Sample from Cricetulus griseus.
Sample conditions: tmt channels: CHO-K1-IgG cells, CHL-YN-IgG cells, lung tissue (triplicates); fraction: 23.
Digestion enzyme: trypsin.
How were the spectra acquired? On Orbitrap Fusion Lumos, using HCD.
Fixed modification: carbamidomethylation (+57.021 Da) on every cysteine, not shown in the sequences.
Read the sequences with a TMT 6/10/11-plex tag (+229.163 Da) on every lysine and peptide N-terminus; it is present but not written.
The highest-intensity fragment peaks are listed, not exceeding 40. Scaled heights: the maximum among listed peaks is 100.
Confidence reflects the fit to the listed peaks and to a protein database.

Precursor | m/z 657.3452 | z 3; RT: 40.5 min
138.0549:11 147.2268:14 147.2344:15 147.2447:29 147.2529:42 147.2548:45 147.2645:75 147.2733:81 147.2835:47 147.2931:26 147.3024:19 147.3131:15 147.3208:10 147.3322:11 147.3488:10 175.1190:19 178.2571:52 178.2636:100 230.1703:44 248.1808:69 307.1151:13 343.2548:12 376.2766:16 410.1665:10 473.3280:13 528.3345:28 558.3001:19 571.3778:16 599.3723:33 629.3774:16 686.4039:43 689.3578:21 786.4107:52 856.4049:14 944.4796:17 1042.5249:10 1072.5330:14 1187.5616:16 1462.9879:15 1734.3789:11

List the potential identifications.
IGQASPDGASAPSGEQLR (0.99)

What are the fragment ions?
y1 at 175.1190 | y6 at 689.3578 | y7 at 786.4107 | y9 at 944.4796 | y11 at 1072.5330 | y12 at 1187.5616 | b1 at 343.2548 | b3 at 528.3345 | b4 at 599.3723 | b5 at 686.4039 | a4 at 571.3778 | tag ion at 230.1703

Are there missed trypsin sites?
The peptide contains none.

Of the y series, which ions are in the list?
y1, y6, y7, y9, y11 and y12.

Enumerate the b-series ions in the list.
b1, b3, b4 and b5.